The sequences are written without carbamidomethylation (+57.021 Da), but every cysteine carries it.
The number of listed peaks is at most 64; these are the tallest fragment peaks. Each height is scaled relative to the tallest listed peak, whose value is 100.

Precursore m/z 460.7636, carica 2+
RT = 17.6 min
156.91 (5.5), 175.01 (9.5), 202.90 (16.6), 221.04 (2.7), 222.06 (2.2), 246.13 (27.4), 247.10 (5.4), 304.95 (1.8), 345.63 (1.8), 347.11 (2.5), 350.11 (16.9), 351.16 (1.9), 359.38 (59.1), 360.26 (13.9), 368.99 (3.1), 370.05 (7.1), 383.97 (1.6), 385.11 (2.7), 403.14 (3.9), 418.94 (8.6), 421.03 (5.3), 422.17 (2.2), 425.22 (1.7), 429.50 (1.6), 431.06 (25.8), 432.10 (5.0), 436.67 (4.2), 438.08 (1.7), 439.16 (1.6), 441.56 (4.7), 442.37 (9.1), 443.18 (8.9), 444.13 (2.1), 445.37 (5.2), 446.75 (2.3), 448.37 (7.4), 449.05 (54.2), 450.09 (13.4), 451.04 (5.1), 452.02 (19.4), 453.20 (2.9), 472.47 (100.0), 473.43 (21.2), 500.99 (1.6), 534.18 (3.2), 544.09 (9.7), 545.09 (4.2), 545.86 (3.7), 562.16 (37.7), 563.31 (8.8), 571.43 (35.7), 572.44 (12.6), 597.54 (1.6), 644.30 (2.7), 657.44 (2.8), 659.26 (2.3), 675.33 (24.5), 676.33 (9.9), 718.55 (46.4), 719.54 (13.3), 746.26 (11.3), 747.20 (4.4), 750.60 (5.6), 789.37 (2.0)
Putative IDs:
1. SDFVLIAR (0.99)
PTMs: none
Formula: C42H69N11O12
Monoisotopic mass: 919.5127 Da
Explained intensity: 80%
Bond coverage: 6 of 7
Protein: Pyruvate/Phosphoenolpyruvate kinase (LEL_09246, A0A168D079)
Residues: 206-213
Order not shown by the fragments: S1-D2
Annotated peaks:
- y2 +AR, 246.13
- y3 +I, 359.38
- y4 +L, 472.47
- y5 +V, 571.43
- y6 +F, 718.55
- b2 +SD, 202.90
- b3 +F, 350.11
- b4 +V, 449.05
- b5 +L, 562.16
- b6 +I, 675.33
- b7 +A, 746.26
- b4-H2O, 431.06
- b6-H2O, 657.44
- y1 or a2, 175.01
- parent-H2O++, 452.02
- b3 isotope, 351.16
- y3 isotope, 360.26
- b4-H2O isotope, 432.10
- b4 isotope, 450.09
- y4 isotope, 473.43
- b5 isotope, 563.31
- y5 isotope, 572.44
- b6 isotope, 676.33
- y6 isotope, 719.54
- b7 isotope, 747.20

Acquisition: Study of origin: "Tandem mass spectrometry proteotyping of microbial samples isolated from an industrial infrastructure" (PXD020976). The proteins underwent trypsin digestion. The instrument in this experiment was LTQ Orbitrap. MS2 resolution: low (0.5 m/z tolerance).